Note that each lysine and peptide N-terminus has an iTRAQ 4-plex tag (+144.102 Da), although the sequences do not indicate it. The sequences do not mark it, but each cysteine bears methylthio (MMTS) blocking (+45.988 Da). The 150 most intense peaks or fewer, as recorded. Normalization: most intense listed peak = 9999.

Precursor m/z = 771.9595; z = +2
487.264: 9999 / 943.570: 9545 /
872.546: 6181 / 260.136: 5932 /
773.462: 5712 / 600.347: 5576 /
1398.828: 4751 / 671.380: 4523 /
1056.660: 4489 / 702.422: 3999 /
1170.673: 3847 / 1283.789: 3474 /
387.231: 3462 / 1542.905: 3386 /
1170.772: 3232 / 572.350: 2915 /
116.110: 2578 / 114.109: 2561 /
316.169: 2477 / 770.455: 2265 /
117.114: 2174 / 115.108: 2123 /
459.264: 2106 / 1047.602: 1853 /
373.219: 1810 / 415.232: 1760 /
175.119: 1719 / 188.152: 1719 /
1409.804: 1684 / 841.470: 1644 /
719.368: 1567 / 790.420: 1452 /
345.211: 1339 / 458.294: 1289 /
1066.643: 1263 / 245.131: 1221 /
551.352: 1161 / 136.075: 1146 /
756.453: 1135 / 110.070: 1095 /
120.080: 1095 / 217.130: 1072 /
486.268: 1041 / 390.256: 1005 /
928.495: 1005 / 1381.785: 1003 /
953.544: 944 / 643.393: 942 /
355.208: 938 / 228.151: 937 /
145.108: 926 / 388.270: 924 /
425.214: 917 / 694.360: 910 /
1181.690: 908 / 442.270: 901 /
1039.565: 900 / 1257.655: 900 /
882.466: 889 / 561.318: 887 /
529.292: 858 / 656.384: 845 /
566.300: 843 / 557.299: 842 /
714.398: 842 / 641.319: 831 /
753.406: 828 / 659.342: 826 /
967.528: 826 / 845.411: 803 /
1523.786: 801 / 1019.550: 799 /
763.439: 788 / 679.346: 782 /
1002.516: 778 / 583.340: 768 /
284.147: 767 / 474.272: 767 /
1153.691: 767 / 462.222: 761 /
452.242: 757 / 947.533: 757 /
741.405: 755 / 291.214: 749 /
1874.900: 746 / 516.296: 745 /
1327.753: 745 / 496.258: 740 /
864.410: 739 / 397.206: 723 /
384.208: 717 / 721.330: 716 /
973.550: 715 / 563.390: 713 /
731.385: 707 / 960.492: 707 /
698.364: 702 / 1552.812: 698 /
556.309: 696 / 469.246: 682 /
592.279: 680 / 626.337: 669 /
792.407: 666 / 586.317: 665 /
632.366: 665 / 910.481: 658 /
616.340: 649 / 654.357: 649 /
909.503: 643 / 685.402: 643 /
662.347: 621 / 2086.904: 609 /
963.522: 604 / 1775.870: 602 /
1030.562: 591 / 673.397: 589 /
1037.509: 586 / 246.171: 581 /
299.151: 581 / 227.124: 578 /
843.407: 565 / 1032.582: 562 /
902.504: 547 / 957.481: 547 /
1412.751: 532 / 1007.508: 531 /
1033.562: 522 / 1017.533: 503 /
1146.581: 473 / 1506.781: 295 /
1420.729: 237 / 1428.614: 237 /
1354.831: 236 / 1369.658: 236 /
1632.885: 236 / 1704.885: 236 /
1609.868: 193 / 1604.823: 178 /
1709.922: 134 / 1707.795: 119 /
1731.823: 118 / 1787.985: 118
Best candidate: DLNLAVAPFAVLR
Confidence: high
Modifications: only the fixed ones
Explained intensity: 46%
Cleavages seen: 8 of 12
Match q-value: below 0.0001
Protein's organism: Acidithiobacillus ferrooxidans
Measured neutral mass: 1541.904 Da
Fragment assignments:
b3+	487.264
y9+	943.570
y8+	872.546
b1+	260.136
b4+	600.347
b5+	671.380
y10+	1056.660
y6+	702.422
y12+	1283.789
y7++	387.231
parent+	1542.905
a4+	572.350
tag reporter	116.110
tag reporter	114.109
tag reporter	117.114
tag reporter	115.108
a3+	459.264
b2+	373.219
internal VAPF	415.232
y1+	175.119
y7-NH3+	756.453
imm. F	120.080
a5+	643.393
b2-H2O+	355.208
intact tag	145.108
parent-NH3++	763.439
y11-NH3+	1153.691
b3-H2O+	469.246
b5-NH3+	654.357
y6-NH3+	685.402

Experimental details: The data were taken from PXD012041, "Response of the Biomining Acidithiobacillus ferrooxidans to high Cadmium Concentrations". Biological source: Acidithiobacillus ferrooxidans ATCC 53993. Conditions of this sample: strain: ATCC 53993; material: cells; itraq mix: control (114), adapted to 100 mM CdSO4 (115), 60 min shock in 75 mM CdSO4 (116). The sample was digested using trypsin. Instrument for these spectra: TripleTOF 5600.